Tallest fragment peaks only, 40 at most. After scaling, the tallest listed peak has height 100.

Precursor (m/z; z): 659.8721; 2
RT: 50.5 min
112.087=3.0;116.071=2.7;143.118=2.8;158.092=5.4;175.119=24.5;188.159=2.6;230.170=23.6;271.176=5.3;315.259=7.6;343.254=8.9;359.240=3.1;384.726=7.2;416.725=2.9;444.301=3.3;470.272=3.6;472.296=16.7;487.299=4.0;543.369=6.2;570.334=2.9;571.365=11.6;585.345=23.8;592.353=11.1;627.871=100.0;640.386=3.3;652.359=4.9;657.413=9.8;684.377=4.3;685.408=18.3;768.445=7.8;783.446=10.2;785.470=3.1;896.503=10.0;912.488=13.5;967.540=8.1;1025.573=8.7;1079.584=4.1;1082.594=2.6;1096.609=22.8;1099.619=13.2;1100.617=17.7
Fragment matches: y1+ +R (175.119); y3+ +AL (359.240); y4+ +Q (487.299); b1+ +(+229.16)-L (343.254); b2+ +E (472.296); b3+ +V (571.365); b4+ +N (685.408); y1-NH3+ (158.092); y2-NH3+ (271.176); y4-NH3+ (470.272); y5-CH4SO+ (570.334); y6-CH4SO+ (684.377); y7-CH4SO+ (783.446); y8-CH4SO+ (912.488); b5-CH4SO+ (768.445); b6-CH4SO+ (896.503); b7-CH4SO+ (967.540); a1+ (315.259); a2+ (444.301); a3+ (543.369); a4+ (657.413); precursor-CH4SO++ (627.871); imm. R-NH3 (112.087); cleaved tag (230.170)
Suggested sequence: (+229.16)-LEVNM(+15.99)QALR
Reliability: 99%
Formula: C53[13C]4H100N15[15N]O17S
Calculated mass: 1317.7278 Da
Precursor mass error: +1.4 ppm
Explained intensity: 70%
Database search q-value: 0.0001
Organism: Drosophila melanogaster
Measured neutral mass: 1317.730 Da

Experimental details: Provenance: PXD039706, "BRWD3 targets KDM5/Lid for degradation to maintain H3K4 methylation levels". The sample material stems from Drosophila melanogaster. Recorded for this sample: material: embryos; time: 18-24 h after egg laying; extract: anti-HA immunoprecipitation; mixed conditions: BRWD3-HA IP and Oregon-R control IP, 3 replicates each. Digestion was done with trypsin. These are HCD spectra acquired on Orbitrap Fusion.